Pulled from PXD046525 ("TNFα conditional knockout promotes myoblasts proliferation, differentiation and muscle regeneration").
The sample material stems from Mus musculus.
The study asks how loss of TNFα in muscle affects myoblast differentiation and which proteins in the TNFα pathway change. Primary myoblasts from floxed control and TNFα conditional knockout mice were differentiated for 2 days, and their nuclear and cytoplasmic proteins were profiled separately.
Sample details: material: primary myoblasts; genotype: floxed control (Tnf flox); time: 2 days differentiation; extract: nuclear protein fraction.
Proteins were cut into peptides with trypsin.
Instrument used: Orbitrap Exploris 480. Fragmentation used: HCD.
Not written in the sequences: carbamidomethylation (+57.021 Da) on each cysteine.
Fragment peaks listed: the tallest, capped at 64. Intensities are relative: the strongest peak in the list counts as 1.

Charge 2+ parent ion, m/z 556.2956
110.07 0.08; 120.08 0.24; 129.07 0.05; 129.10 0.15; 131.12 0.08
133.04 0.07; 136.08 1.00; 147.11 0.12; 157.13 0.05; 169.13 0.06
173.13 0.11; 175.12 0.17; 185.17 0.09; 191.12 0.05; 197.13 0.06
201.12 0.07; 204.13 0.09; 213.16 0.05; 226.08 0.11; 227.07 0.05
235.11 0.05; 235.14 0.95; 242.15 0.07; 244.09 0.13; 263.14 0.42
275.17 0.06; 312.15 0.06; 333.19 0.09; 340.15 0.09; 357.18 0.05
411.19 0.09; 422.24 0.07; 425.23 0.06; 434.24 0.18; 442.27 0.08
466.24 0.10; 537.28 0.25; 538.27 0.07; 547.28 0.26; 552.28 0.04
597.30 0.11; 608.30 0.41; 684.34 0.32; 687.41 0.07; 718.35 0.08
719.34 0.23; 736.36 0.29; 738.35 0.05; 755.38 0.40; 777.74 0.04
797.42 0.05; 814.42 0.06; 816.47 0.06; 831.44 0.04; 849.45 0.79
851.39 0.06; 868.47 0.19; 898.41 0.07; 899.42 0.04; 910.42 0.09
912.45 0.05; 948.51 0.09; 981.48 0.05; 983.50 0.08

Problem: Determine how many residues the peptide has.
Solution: The peptide is 10 residues long.

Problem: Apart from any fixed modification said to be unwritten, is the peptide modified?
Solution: No.

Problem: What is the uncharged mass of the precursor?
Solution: 1110.577 Da, calculated as (m/z − 1.00728) × 2.

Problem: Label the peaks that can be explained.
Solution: 147.11 y1; 204.13 y2; 275.17 y3; 422.24 y4; 608.30 y6; 736.36 y7; 849.45 y8; 425.23 y8++; 948.51 y9; 263.14 b2; 129.10 y1-H2O; 718.35 y7-H2O; 719.34 y7-NH3; 831.44 y8-H2O; 235.14 a2; 129.07 int. AG; 185.17 int. VL-CO; 213.16 int. VL; 242.15 int. LQ; 120.08 imm. F; 136.08 imm. Y

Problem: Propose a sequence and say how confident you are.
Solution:
1. YVLQGEFAGK [almost certain, 99%]

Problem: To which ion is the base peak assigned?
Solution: The signal at m/z 136.08 corresponds to imm. Y, namely the immonium ion of tyrosine.

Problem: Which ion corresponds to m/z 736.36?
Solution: m/z: 736.36 | Ion: y7 | Description: the last 7 residues (QGEFAGK), charge 1+